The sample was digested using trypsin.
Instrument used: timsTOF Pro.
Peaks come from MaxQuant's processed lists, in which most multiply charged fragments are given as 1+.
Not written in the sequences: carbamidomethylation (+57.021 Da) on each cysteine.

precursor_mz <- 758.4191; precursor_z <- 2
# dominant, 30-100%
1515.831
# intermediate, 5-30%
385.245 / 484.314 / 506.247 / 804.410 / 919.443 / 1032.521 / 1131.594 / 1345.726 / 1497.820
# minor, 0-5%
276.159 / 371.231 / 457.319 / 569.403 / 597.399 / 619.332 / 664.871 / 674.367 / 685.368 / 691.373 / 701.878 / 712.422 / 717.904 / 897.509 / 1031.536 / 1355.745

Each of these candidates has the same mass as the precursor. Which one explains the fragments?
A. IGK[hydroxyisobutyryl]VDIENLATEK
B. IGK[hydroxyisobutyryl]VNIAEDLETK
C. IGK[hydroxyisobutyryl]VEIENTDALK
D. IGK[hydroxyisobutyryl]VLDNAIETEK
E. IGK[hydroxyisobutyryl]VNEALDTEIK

Answer: D, IGK[hydroxyisobutyryl]VLDNAIETEK. How many b and y ions does each candidate match? 10 for A, 7 for B, 7 for C, 15 for D and 7 for E.

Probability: 90%
Explained peaks:
276.159  y2+
371.231  internal GK[hydroxyisobutyryl]V
385.245  b3+
484.314  b4+
506.247  y4+
569.403  a5+
597.399  b5+
619.332  y5+
685.368  b12++
701.878  y12++
712.422  b6+
804.410  y7+
897.509  b8+
919.443  y8+
1032.521  y9+
1131.594  y10+
1345.726  y11+
1515.831  parent+